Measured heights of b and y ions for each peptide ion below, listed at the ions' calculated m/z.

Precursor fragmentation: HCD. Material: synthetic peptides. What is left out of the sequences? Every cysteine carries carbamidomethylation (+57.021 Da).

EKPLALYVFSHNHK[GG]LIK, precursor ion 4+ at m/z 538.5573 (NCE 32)
147.11 (110) = y1
258.14 (80) = b2
260.20 (110) = y2
373.28 (50) = y3
376.74 (10) = y5²⁺
413.23 (40) = y9³⁺
446.25 (40) = y10³⁺
468.28 (30) = b4
500.61 (20) = y11³⁺
502.29 (190) = y7²⁺
538.30 (60) = y12³⁺
539.32 (290) = b5
545.81 (360) = y8²⁺
615.42 (80) = y4
619.34 (1000) = y9²⁺
632.03 (50) = y15³⁺
652.40 (210) = b6
668.88 (800) = y10²⁺
750.41 (610) = y11²⁺
752.48 (80) = y5
806.95 (110) = y12²⁺
815.47 (100) = b7
842.47 (90) = y13²⁺
866.52 (110) = y6
899.01 (40) = y14²⁺
1003.58 (40) = y7
1090.61 (60) = y8
1237.68 (40) = y9

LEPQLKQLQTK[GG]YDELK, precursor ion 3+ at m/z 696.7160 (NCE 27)
147.11 (29) = y1
243.13 (217) = b2
260.20 (58) = y2
389.24 (29) = y3
504.27 (14) = y4
505.76 (29) = y7²⁺
581.33 (29) = b5
590.34 (29) = b10²⁺
667.33 (58) = y5
754.41 (58) = y11²⁺
810.95 (130) = y12²⁺
850.45 (58) = b13²⁺
874.98 (58) = y13²⁺
909.47 (43) = y6
923.51 (1000) = y14²⁺
1010.52 (72) = y7
1138.57 (29) = y8
1251.66 (14) = y9
1379.72 (14) = y10

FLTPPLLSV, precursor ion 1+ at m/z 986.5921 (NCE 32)
261.16 (30) = b2
362.21 (20) = b3
528.34 (80) = y5
625.39 (1000) = y6
669.40 (30) = b6
726.44 (30) = y7
782.48 (40) = b7

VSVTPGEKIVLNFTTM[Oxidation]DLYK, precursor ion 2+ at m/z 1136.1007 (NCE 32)
147.11 (179) = y1
187.11 (286) = b2
286.18 (143) = b3
310.18 (464) = y2
387.22 (536) = b4
423.26 (286) = y3
538.29 (214) = y4
670.34 (107) = b7
685.32 (107) = y5
786.37 (143) = y6
798.44 (107) = b8
887.42 (179) = y7
911.52 (1000) = b9
924.97 (71) = b17²⁺
942.99 (786) = y16²⁺
993.52 (143) = y17²⁺
1010.59 (286) = b10
1034.49 (214) = y8
1086.57 (179) = y19²⁺
1123.67 (143) = b11
1148.53 (357) = y9
1261.61 (428) = y10
1360.68 (393) = y11
1384.78 (71) = b13
1473.77 (214) = y12
1601.86 (71) = y13
1884.98 (286) = y16

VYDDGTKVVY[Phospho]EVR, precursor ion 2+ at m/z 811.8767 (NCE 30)
175.12 (230) = y1
263.14 (220) = b2
274.19 (530) = y2
378.17 (220) = b3
403.23 (80) = y3
486.75 (80) = y7²⁺
493.19 (110) = b4
565.78 (610) = y9²⁺
623.30 (640) = y10²⁺
646.26 (380) = y4
651.26 (40) = b6
680.81 (720) = y11²⁺
745.33 (860) = y5
762.34 (990) = y12²⁺
779.36 (100) = b7
844.40 (1000) = y6
878.43 (210) = b8
972.49 (530) = y7
977.49 (100) = b9
1073.54 (170) = y8
1130.56 (380) = y9
1220.52 (30) = b10
1245.59 (150) = y10
1349.57 (150) = b11
1360.61 (330) = y11

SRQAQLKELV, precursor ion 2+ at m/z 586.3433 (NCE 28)
118.09 (50) = y1
231.17 (140) = y2
244.14 (50) = b2
360.21 (30) = y3
372.20 (30) = b3
406.74 (80) = b7²⁺
443.24 (60) = b4
471.26 (980) = b8²⁺
488.31 (110) = y4
527.80 (1000) = b9²⁺
571.29 (240) = b5
601.39 (40) = y5
684.38 (560) = b6
812.47 (400) = b7
941.52 (180) = b8

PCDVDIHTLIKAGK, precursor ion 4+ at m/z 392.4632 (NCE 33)
138.09 (20) = y3²⁺
147.11 (420) = y1
202.14 (40) = y4²⁺
204.13 (720) = y2
258.09 (360) = b2
275.17 (1000) = y3
289.85 (150) = y8³⁺
315.22 (20) = y6²⁺
327.55 (90) = y9³⁺
365.74 (70) = y7²⁺
373.12 (600) = b3
403.27 (430) = y4
419.18 (500) = b7²⁺
434.27 (340) = y8²⁺
469.71 (490) = b8²⁺
472.19 (210) = b4
490.82 (70) = y9²⁺
516.35 (280) = y5
526.25 (50) = b9²⁺
548.33 (120) = y10²⁺
582.79 (20) = b10²⁺
587.21 (690) = b5
597.86 (50) = y11²⁺
629.43 (180) = y6
655.38 (30) = y12²⁺
700.30 (160) = b6
730.48 (260) = y7
837.36 (30) = b7
867.54 (70) = y8
938.40 (20) = b8

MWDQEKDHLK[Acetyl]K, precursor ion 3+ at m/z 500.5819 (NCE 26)
147.11 (40) = y1
284.18 (20) = y4²⁺
317.22 (50) = y2
318.13 (100) = b2
430.30 (30) = y3
433.15 (10) = b3
534.30 (90) = y8²⁺
567.36 (40) = y4
591.81 (760) = y9²⁺
677.32 (30) = b10²⁺
682.39 (40) = y5
684.85 (1000) = y10²⁺
810.48 (30) = y6
939.53 (20) = y7

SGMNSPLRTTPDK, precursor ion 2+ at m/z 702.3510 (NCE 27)
147.11 (230) = y1
276.10 (60) = b3
359.19 (1000) = y3
390.14 (40) = b4
460.24 (90) = y4
477.18 (140) = b5
523.26 (50) = b10²⁺
561.29 (30) = y5
564.80 (190) = y10²⁺
629.30 (30) = b12²⁺
630.32 (160) = y11²⁺
658.84 (170) = y12²⁺
717.39 (80) = y6
843.41 (80) = b8
927.53 (520) = y8
944.46 (100) = b9
1014.56 (220) = y9
1045.51 (870) = b10
1128.60 (140) = y10
1257.59 (320) = b12

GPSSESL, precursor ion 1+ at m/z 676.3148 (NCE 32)
132.10 (200) = y1
155.08 (911) = b2
219.13 (633) = y2
242.11 (922) = b3
329.15 (544) = b4
435.21 (111) = y4
458.19 (1000) = b5
545.22 (433) = b6
619.29 (178) = y6

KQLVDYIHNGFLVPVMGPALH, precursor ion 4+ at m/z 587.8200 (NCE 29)
156.08 (200) = y1
219.13 (20) = y4²⁺
247.64 (20) = y5²⁺
269.16 (60) = y2
313.16 (40) = y6²⁺
340.20 (20) = y3
370.24 (20) = b3
411.22 (610) = y8²⁺
437.25 (130) = y4
469.31 (20) = b4
494.27 (300) = y5
499.28 (10) = b8²⁺
556.30 (30) = b9²⁺
584.34 (20) = b5
584.81 (120) = b10²⁺
625.31 (530) = y6
627.32 (30) = y17³⁺
658.34 (580) = b11²⁺
714.89 (1000) = b12²⁺
724.38 (120) = y7
747.40 (10) = b6
764.42 (760) = b13²⁺
812.95 (40) = b14²⁺
821.43 (300) = y8
860.49 (30) = b7
862.48 (80) = b15²⁺
997.55 (10) = b8

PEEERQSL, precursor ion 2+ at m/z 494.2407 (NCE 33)
132.10 (50) = y1
219.13 (40) = y2
227.10 (270) = b2
321.15 (20) = b5²⁺
356.15 (50) = b3
385.18 (40) = b6²⁺
428.69 (70) = b7²⁺
503.29 (100) = y4
632.34 (230) = y5
641.29 (30) = b5
761.38 (800) = y6
769.35 (30) = b6
856.38 (40) = b7
890.42 (1000) = y7

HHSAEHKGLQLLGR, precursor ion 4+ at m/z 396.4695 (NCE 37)
138.07 (24) = b2²⁺
175.12 (378) = y1
181.58 (61) = b3²⁺
229.66 (12) = y4²⁺
232.14 (695) = y2
275.13 (488) = b2
281.62 (24) = b5²⁺
345.22 (1000) = y3
350.15 (85) = b6²⁺
362.16 (73) = b3
414.20 (61) = b7²⁺
433.19 (73) = b4
442.71 (73) = b8²⁺
442.79 (12) = y8²⁺
458.31 (390) = y4
499.25 (24) = b9²⁺
562.24 (244) = b5
586.37 (24) = y5
699.30 (98) = b6
756.47 (98) = y7
884.57 (24) = y8

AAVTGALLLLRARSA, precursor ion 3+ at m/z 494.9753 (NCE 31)
143.08 (100) = b2
242.15 (60) = b3
343.20 (40) = b4
450.29 (20) = y8²⁺
506.83 (40) = y9²⁺
542.35 (40) = y10²⁺
570.86 (470) = y11²⁺
621.39 (1000) = y12²⁺
670.92 (400) = y13²⁺
706.44 (50) = y14²⁺